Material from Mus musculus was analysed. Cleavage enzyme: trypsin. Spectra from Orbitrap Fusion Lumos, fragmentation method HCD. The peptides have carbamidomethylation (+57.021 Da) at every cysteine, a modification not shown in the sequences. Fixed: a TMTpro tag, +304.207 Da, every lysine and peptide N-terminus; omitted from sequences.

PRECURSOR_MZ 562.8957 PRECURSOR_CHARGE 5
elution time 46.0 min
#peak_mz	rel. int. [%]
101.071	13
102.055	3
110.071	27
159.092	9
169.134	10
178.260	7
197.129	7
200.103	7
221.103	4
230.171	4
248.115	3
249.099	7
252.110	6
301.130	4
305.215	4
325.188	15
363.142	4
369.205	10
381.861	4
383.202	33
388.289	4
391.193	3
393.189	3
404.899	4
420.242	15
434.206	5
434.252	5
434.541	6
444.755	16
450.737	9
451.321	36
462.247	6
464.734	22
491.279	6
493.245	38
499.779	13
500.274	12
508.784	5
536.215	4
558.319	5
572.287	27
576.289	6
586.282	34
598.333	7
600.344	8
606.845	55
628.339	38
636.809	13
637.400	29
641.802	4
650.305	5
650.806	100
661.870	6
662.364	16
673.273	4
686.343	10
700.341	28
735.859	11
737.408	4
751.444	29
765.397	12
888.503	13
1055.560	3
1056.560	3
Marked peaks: y1 +K (451.321), y2 +W (637.400), y3 +N (751.444), y4 +H (888.503), y4^2 (444.755), y5^2 +Q (508.784), y6^2 +V (558.319), y7^2 +P (606.845), y7^3 (404.899), b1 +D (420.242), b2 +A (491.279), b3 +H (628.339), b4 +H (765.397), b4^2 (383.202), b5^2 +Y (464.734), b6^2 +G (493.245), b7^2 +W (586.282), b7^3 (391.193), b8^2 +E (650.806), b8^3 (434.206), b9^2 +V (700.341), b10^2 +A (735.859), y5-NH3^2 (500.274), y7-NH3^2 (598.333), y8-NH3^2 (662.364), b8-H2O^2 (641.802), a3 (600.344), a4 (737.408), internal PV-CO (169.134), internal PV (197.129), internal AQ (200.103), internal HN (252.110), internal HY (301.130), internal QPV (325.188), internal PVQH (462.247), internal YGWE (536.215), internal PVQHN (576.289), imm Q (101.071), imm E (102.055), imm H (110.071), imm W (159.092), intact tag (305.215), b8^3 13C (434.541)
Rank 1: DAHHYGWEVAQPVQHNWK 99%
Elemental formula: C117[13C]14H186N32[15N]4O33 | Theoretical neutral mass: 2809.4334 Da | Precursor mass error: +3.1 ppm | Intensity explained: 83%